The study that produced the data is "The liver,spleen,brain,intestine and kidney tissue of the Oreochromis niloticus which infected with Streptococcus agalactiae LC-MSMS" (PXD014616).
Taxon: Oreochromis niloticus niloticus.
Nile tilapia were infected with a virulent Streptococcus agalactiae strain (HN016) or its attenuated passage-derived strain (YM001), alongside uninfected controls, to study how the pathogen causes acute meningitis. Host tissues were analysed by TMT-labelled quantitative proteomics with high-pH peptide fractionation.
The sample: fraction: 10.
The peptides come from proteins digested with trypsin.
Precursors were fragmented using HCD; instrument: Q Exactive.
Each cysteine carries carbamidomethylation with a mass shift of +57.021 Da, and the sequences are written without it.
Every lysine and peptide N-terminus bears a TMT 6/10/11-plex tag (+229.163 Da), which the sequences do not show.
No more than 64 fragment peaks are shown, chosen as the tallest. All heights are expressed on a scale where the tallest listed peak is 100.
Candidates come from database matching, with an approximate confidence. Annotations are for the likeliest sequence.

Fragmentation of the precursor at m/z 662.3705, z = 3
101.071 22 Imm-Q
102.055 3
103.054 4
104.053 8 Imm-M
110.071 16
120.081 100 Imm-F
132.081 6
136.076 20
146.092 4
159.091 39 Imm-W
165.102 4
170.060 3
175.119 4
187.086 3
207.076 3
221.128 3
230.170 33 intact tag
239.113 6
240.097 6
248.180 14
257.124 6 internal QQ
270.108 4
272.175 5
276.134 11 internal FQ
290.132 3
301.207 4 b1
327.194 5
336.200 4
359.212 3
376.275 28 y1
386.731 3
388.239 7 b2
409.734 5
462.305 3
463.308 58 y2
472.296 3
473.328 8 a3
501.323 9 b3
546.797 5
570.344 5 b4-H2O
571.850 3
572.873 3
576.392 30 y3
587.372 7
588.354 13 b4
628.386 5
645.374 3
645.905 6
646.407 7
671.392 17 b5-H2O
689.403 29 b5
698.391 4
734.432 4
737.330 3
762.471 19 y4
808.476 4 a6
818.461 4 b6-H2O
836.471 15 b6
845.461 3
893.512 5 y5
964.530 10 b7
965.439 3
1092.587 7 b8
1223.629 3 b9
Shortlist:
1. ASLSTFQQMWISK	very strong, 99%
Elemental formula: C85[13C]8H147N19[15N]2O24S; Precursor mass error: +2.0 ppm; Share of listed intensity explained: 72%; Neutral mass: 1984.090 Da